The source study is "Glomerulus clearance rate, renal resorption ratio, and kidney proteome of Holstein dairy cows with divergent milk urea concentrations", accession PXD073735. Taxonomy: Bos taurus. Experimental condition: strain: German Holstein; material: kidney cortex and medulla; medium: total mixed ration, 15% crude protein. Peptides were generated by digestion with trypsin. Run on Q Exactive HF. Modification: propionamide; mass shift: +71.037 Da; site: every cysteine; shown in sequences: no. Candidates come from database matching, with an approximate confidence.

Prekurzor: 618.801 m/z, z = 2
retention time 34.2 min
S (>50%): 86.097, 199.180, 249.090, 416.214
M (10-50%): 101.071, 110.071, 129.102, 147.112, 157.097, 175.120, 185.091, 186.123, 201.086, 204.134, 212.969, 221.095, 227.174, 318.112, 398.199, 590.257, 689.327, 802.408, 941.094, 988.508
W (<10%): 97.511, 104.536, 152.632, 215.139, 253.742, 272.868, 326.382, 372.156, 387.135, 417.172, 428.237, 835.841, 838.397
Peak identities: 86.10 imm(L/I); 129.10 y1-H2O; 147.11 y1; 185.09 b2-CH4SO; 186.12 y2-H2O; 204.13 y2; 221.10 a2; 249.09 b2; 318.11 b3-H2O; 387.14 internal CPD; 398.20 y4-H2O; 416.21 y4; 417.17 b4-H2O; 590.26 y5; 689.33 y6; 802.41 y7; 988.51 y9
Sequence: M(+15.99)TSVLVCPDGK, probability 99%
Formula: C51H89N13O18S2
Calculated monoisotopic mass: 1235.5890 Da
Share of listed intensity explained: 62%
Cleavages seen: 7 of 10
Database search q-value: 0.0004
Measured neutral mass: 1235.587 Da
Peptide ends: one end was not made by the enzyme